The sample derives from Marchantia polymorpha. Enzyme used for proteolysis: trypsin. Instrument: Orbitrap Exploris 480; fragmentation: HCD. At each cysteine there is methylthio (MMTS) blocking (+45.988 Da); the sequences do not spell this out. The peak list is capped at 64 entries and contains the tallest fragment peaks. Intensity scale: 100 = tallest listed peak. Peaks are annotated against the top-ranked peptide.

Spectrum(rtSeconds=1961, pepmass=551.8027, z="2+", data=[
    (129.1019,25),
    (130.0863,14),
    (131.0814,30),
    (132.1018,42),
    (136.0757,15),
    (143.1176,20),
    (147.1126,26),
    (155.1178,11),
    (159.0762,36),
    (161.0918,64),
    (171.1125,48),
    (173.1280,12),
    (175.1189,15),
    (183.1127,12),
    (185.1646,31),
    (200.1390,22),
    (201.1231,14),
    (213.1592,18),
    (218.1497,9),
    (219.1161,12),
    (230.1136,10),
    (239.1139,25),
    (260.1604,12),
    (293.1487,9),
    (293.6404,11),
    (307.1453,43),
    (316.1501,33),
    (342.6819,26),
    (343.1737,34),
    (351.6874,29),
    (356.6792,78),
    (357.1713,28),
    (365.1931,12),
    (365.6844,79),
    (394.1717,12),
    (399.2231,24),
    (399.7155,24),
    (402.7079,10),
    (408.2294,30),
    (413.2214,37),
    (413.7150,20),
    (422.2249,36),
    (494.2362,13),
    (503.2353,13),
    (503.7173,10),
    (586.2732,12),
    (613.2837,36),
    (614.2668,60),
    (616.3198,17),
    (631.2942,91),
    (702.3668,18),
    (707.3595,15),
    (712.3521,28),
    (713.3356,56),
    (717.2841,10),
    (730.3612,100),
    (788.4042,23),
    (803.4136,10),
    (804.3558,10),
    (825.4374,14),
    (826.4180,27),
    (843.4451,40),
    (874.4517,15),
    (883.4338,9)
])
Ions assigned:
161.0918 y2 +AA
260.1604 y3 +V
365.1931 b3 +QVH
494.2362 b4 +E
631.2942 b5 +H
316.1501 b5++
730.3612 b6 +V
365.6844 b6++
843.4451 b7 +I
422.2249 b7++
613.2837 b5-H2O
614.2668 b5-NH3
307.1453 b5-H2O++
712.3521 b6-H2O
713.3356 b6-NH3
356.6792 b6-H2O++
357.1713 b6-NH3++
825.4374 b7-H2O
826.4180 b7-NH3
413.2214 b7-H2O++
413.7150 b7-NH3++
200.1390 a2
702.3668 a6
143.1176 internal VA-CO
171.1125 internal VA
185.1646 internal VI-CO
213.1592 internal VI
503.2353 internal VHEH
Assignment: QVHEHVIVAA
Reliability: confident, 99%
Theoretical neutral mass: 1101.5931 Da; Mass error: -2.0 ppm; Matched intensity: 62%; Bonds covered: 6 of 9; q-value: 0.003; Protein match: RNA helicase (AXG93_4735s1010, A0A176WQ92); Neutral mass: 1101.591 Da; Specificity: one end was not made by the enzyme; Order not shown by the fragments: Q1-H3